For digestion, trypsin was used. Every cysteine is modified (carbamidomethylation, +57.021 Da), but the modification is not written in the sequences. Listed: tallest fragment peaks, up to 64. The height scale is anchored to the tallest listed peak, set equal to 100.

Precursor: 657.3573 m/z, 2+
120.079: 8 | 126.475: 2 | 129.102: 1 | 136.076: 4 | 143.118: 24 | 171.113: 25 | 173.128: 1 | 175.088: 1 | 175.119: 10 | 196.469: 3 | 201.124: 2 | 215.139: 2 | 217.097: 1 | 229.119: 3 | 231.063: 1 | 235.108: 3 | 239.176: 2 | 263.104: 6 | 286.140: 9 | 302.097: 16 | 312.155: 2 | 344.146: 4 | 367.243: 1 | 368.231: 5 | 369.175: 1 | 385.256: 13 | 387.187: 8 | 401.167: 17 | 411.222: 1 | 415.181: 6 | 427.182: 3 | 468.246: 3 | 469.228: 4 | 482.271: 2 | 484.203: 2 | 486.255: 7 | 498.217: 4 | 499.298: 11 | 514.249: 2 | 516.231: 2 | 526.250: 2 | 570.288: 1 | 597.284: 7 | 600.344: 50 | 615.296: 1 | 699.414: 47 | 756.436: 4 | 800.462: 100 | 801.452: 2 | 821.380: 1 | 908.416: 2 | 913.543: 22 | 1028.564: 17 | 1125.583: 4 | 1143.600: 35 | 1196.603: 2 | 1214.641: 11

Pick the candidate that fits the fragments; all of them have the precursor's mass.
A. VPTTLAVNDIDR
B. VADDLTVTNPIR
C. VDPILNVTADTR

B, VADDLTVTNPIR. b and y ions that find a matching peak: 2 for A, 15 for B and 3 for C.

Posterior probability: 0.99
Peak annotations:
800.46: y7+
600.34: y5+
699.41: y6+
1143.60: y10+
171.11: b2+
143.12: a2+
913.54: y8+
1028.56: y9+
401.17: b4+
302.10: internal-ADD
385.26: y3+
499.30: y4+
1214.64: y11+
175.12: y1+
286.14: b3+
486.26: a5+
597.28: b6-H2O+
415.18: internal-ADDL
368.23: y3-NH3+
1125.58: y10-H2O+
344.15: internal-DDL
229.12: internal-DL
215.14: internal-LT
514.25: b5+
201.12: internal-TV
482.27: y4-NH3+
231.06: internal-DD
367.24: y3-H2O+
615.30: b6+
173.13: internal-TV-CO